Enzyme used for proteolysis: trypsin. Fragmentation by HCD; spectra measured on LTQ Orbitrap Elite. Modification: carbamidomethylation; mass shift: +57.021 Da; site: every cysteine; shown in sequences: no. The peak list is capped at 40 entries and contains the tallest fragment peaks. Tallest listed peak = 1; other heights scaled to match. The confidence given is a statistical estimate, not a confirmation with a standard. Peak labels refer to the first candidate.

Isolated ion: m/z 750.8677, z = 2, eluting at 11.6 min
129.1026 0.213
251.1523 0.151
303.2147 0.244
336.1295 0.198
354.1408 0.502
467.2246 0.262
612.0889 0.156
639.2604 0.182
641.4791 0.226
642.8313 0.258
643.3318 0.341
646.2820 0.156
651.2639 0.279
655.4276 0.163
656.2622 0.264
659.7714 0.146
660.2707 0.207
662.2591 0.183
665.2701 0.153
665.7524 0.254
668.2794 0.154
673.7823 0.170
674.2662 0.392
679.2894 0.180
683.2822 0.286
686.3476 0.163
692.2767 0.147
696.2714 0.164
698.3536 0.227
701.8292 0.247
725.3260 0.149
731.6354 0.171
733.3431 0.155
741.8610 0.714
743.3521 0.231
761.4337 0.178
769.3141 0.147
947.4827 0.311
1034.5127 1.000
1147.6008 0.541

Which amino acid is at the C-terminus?
Arginine (R)

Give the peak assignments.
251.1523 [int(HL)] | 303.2147 [y2] | 336.1295 [b3-H2O] | 354.1408 [b3] | 467.2246 [b4] | 642.8313 [y11(2+)] | 643.3318 [y11(2+) 13C] | 686.3476 [y12(2+)] | 741.8610 [p-H2O(2+)] | 947.4827 [y8] | 1034.5127 [y9] | 1147.6008 [y10]

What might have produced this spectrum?
ESHLSGETEVEKR
Reliability: high

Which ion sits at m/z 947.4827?
The peak at m/z 947.4827 is the ion y8, which here means the last 8 residues (GETEVEKR), charge 1+.